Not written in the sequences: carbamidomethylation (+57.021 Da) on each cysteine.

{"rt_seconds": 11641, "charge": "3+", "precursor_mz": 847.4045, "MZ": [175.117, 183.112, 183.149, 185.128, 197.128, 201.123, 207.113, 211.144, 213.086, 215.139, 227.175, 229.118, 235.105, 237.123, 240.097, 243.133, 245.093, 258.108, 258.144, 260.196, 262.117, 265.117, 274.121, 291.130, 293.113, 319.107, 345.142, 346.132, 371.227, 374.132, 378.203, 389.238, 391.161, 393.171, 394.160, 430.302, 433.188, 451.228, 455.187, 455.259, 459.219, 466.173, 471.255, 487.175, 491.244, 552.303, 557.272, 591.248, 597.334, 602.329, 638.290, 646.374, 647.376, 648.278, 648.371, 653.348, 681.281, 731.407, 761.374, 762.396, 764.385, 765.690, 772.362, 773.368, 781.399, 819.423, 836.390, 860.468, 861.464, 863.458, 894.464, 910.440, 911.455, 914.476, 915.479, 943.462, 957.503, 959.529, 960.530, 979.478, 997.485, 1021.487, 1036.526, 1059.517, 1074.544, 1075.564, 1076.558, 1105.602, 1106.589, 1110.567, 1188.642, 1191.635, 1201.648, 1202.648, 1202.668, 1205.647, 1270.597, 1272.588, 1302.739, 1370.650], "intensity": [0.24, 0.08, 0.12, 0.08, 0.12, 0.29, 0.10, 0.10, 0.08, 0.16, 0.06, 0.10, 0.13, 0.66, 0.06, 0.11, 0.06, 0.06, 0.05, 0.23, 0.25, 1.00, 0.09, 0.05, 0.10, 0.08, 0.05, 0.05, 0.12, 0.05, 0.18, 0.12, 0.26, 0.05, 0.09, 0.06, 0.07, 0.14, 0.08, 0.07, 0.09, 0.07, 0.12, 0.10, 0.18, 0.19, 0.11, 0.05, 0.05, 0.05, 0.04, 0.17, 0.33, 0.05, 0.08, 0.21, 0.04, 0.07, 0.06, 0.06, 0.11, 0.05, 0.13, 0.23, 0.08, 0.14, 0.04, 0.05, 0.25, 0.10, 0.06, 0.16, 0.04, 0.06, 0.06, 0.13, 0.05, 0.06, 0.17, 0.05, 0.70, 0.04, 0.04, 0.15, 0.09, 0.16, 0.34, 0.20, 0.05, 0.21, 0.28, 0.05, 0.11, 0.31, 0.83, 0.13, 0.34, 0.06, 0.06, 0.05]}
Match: SLFSCAIGTSFVCLSEQTYELK
Conf.: 0.99
Mods: only the fixed ones
Explained intensity: 23%
Stretches of unproven order: S1-L2, F3-G8, T9-V12, L21-K22
Interpreted peaks: 260.196 y2, 389.238 y3, 552.303 y4, 653.348 y5, 781.399 y6, 910.440 y7, 997.485 y8, 1110.567 y9, 201.123 b2, 836.390 b8, 1270.597 b12, 371.227 y3-H2O, 764.385 y6-NH3, 979.478 y8-H2O, 183.112 b2-H2O, 648.278 b6-H2O, 761.374 b7-H2O, 319.107 SCA internal, 394.160 TYE internal, 466.173 FSCA internal
Likely interfering peptide: TYILPPLYWDGLLK, charge 2, m/z 846.48; its peaks: 265.117 b2, 378.203 b3, 430.302 y4, 731.407 y6, 894.464 y7

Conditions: The sample derives from Schistosoma mansoni. Recorded for this sample: material: male posterior third (back end); time: adult, 45 days after mouse infection; sex: male. Protein digestion was performed with trypsin.